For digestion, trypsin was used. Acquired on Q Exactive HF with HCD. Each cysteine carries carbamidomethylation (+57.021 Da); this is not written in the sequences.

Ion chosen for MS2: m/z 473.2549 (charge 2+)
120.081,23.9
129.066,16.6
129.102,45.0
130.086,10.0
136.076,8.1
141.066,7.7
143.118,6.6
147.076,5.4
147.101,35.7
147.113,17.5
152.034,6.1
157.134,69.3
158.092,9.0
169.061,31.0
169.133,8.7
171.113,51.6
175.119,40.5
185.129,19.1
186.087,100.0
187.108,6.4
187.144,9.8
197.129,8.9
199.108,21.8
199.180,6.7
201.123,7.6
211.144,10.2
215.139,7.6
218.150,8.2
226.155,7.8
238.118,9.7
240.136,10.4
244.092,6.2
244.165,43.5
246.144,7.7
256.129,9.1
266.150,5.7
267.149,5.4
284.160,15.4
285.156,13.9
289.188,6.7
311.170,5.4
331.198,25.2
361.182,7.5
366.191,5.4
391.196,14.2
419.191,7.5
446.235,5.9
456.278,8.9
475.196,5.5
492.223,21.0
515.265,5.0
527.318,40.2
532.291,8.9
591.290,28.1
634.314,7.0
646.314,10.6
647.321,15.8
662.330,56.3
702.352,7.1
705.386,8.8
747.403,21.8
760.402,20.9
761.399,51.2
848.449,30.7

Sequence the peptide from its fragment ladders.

The neutral mass of the precursor (m/z 473.2549, 2+) is 944.495 Da.

We read the y series from the C-terminus, starting from water plus a proton (19.018):
y1 147.113: +128.095 = K
y2 244.165: +97.052 = P
y3 331.198: +87.033 = S
y5 527.318: +196.120 = a gap, perhaps P + V
y7 747.403: +220.085 = a gap, perhaps G + Y
y8 848.449: +101.046 = T
Between the last y ion and the whole peptide (MH+): 97.05 = P

b ladder from the N-terminus, baseline proton = 1.007:
b2 199.108: +198.101 = a gap, perhaps P + T
b3 256.129: +57.021 = G
b4 419.191: +163.062 = Y
b 702.352: +283.161 = an unresolved gap
Delta (MH+ - H2O - last b): 225.14 = a gap, perhaps K + P

Reading, N- to C-terminus: PTGY[196.120 Da]SPK (unresolved stretches are given as masses).

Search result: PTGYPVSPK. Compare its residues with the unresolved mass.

PV weighs 196.121, for the gap of 196.120.
Whole peptide: calculated 944.497 Da, measured 944.495.

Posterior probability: 99%
Assignments: 147.113 -> y1+, 244.165 -> y2+, 331.198 -> y3+, 527.318 -> y5+, 747.403 -> y7+, 848.449 -> y8+, 199.108 -> b2+, 256.129 -> b3+, 419.191 -> b4+, 702.352 -> b7+, 129.102 -> y1-H2O+, 130.086 -> y1-NH3+, 226.155 -> y2-H2O+, 238.118 -> b3-H2O+, 171.113 -> a2+, 391.196 -> a4+, 266.150 -> PVS-H2O internal, 284.160 -> PVS internal, 136.076 -> immonium Y